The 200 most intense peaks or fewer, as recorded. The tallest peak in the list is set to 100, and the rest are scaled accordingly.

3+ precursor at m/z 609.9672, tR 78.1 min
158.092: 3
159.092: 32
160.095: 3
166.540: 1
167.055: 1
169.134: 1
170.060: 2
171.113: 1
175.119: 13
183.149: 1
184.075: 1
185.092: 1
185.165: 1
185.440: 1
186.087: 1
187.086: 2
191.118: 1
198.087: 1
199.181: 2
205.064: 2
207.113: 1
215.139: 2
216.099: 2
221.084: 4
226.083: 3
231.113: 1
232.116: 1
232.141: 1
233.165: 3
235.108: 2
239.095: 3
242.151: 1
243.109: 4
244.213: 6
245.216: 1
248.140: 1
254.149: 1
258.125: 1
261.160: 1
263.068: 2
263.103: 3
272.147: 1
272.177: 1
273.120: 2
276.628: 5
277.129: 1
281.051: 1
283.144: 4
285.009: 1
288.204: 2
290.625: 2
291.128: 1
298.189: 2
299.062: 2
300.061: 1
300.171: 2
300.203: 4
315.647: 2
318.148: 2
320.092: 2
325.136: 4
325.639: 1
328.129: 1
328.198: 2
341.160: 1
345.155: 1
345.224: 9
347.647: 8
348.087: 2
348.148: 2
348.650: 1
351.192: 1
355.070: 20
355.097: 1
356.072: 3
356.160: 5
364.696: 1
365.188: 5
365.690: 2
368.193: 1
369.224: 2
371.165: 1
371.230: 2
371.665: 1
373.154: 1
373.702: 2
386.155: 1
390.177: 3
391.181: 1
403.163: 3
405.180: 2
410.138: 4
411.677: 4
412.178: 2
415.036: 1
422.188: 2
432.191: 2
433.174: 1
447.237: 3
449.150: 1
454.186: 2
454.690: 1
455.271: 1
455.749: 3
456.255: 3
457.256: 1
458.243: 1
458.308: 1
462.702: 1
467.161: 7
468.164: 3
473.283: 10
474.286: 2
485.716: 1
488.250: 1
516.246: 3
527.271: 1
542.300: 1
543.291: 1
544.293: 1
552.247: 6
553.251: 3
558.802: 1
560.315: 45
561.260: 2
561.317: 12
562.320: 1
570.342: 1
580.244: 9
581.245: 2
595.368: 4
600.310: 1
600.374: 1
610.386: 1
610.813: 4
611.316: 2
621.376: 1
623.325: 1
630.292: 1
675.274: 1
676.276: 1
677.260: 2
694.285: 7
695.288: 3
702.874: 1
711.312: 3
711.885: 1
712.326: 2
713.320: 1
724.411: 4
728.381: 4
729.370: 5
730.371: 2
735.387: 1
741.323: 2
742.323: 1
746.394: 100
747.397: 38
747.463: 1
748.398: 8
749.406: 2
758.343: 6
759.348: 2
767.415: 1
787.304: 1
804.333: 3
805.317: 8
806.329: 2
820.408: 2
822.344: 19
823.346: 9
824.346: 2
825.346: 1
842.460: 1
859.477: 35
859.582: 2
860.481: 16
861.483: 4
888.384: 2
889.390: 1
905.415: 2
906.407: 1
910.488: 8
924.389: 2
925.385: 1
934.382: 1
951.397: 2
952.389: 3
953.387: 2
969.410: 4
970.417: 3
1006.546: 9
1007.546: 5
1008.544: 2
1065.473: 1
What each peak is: 175.12 [y1 +R]; 288.20 [y2 +I]; 345.22 [y3 +G]; 473.28 [y4 +Q]; 560.32 [y5 +S]; 746.39 [y6 +W]; 373.70 [y6^2]; 859.48 [y7 +I]; 1006.55 [y8 +F]; 263.10 [b2 +FD]; 410.14 [b3 +M[Oxidation]]; 467.16 [b4 +G]; 580.24 [b5 +L]; 694.29 [b6 +N]; 822.34 [b7 +Q]; 969.41 [b8 +F]; 158.09 [y1-NH3]; 328.20 [y3-NH3]; 455.27 [y4-H2O]; 542.30 [y5-H2O]; 543.29 [y5-NH3]; 272.15 [y5-NH3^2]; 728.38 [y6-H2O]; 729.37 [y6-NH3]; 364.70 [y6-H2O^2]; 365.19 [y6-NH3^2]; 558.80 [y9-H2O^2]; 403.16 [b4-CH4SO]; 449.15 [b4-H2O]; 516.25 [b5-CH4SO]; 630.29 [b6-CH4SO]; 676.28 [b6-H2O]; 677.26 [b6-NH3]; 758.34 [b7-CH4SO]; 804.33 [b7-H2O]; 805.32 [b7-NH3]; 905.42 [b8-CH4SO]; 951.40 [b8-H2O]; 952.39 [b8-NH3]; 1065.47 [b9-NH3]; 235.11 [a2]; 552.25 [a5]; 171.11 [internal-GL]; 186.09 [internal-QG]; 198.09 [internal-SQ-H2O]; 205.06 [internal-M[Oxidation]G]; 216.10 [internal-SQ]; 233.17 [internal-FI-CO]; 243.11 [internal-NQ]; 261.16 [internal-FI]; 263.07 [internal-DM[Oxidation]]; 272.18 [internal-IW-CO]; 273.12 [internal-SQG]; 300.17 [internal-IW]; 318.15 [internal-M[Oxidation]GL]; 320.09 [internal-DM[Oxidation]G]; 390.18 [internal-NQF]; 432.19 [internal-M[Oxidation]GLN]; 433.17 [internal-DM[Oxidation]GL]; 447.24 [internal-FIW]; 159.09 [imm(W)]; 160.10 [imm(W) iso1]; 365.69 [y6-NH3^2 iso1]; 391.18 [internal-NQF iso1]; 468.16 [b4 iso1]; 474.29 [y4 iso1]; 544.29 [y5-NH3 iso1]; 553.25 [a5 iso1]; 561.32 [y5 iso1]; 562.32 [y5 iso2]; 581.25 [b5 iso1]; 695.29 [b6 iso1]; 730.37 [y6-NH3 iso1]; 747.40 [y6 iso1]; 748.40 [y6 iso2]; 749.41 [y6 iso3]; 759.35 [b7-CH4SO iso1]; 823.35 [b7 iso1]; 824.35 [b7 iso2]; 825.35 [b7 iso3]; 860.48 [y7 iso1]; 861.48 [y7 iso2]; 953.39 [b8-NH3 iso1]; 970.42 [b8 iso1]; 1007.55 [y8 iso1]; 1008.54 [y8 iso2]
Top hit: FDM[Oxidation]GLNQFIWSQGIR
Probability correct: 99%
Competing matches: none
PTMs: oxidation on M3
Calculated monoisotopic mass: 1826.8774 Da
Mass error: +1.3 ppm
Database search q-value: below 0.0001
Stretches of unproven order: F1-D2

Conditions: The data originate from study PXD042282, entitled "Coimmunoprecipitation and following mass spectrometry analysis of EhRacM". Species of origin: Entamoeba histolytica HM-1:IMSS. Sample details: strain: HM-1:IMSS; material: trophozoites; genotype: empty vector (pEhEx-HA mock); treatment: DSP crosslinking; medium: BIS medium; extract: anti-HA co-immunoprecipitation eluate. Proteins were subjected to digestion with trypsin. The peptides were measured on Orbitrap Fusion Lumos.